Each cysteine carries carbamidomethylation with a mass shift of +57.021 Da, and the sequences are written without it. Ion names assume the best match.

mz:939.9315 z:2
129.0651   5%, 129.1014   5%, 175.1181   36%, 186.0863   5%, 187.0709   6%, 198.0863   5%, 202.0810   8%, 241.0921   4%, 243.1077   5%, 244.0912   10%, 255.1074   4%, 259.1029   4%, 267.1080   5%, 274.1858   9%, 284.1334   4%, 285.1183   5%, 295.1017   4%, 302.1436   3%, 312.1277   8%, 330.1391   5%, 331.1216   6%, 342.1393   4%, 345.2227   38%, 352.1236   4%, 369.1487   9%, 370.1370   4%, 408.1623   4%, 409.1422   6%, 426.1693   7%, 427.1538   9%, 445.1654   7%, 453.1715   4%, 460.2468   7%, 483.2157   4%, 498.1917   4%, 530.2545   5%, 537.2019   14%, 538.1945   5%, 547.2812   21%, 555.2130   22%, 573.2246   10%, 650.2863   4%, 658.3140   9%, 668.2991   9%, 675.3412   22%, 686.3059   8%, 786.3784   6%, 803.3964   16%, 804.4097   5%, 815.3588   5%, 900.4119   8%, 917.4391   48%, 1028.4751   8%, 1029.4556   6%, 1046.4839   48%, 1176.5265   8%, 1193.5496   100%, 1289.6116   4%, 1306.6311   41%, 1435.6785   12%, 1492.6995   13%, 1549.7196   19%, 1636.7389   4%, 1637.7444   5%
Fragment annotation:
ion	m/z
y1+	175.1181
y2+	274.1858
y3+	345.2227
y4+	460.2468
y5+	547.2812
y6+	675.3412
y7+	803.3964
y8+	917.4391
y9+	1046.4839
y10+	1193.5496
y11+	1306.6311
y12+	1435.6785
y13+	1492.6995
y14+	1549.7196
y15+	1636.7389
b2+	129.0651
b3+	186.0863
b4+	243.1077
b5+	330.1391
b8+	573.2246
b9+	686.3059
y5-NH3+	530.2545
y6-NH3+	658.3140
y8-NH3+	900.4119
y9-H2O+	1028.4751
y9-NH3+	1029.4556
y10-NH3+	1176.5265
y11-NH3+	1289.6116
b5-H2O+	312.1277
b6-H2O+	369.1487
b7-H2O+	426.1693
b8-H2O+	555.2130
b9-H2O+	668.2991
b10-H2O+	815.3588
a5+	302.1436
int(GE)	187.0709
int(GGS)	202.0810
int(EN)	244.0912
int(GGSG)	259.1029
int(QSD)	331.1216
y15+ isotope	1637.7444
Rank 1: GAGGSGGEIFENQQSDAVR
Certainty: 0.99
Other candidates: none
Modifications: none | Error: -1.0 ppm | Share of listed intensity explained: 83% | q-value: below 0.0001 | From protein: Protochlorophyllide reductase (PTTT1_LOCUS38559, A0A8J9X6P2) | Neutral mass: 1877.848 Da | Stretches of unproven order: G1-A2

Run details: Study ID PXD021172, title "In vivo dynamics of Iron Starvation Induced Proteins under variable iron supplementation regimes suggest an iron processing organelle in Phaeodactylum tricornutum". The sample originates from Phaeodactylum tricornutum. Recorded for this sample: material: cells. The protein sample was treated with trypsin for digestion. Acquisition instrument: Q Exactive Plus.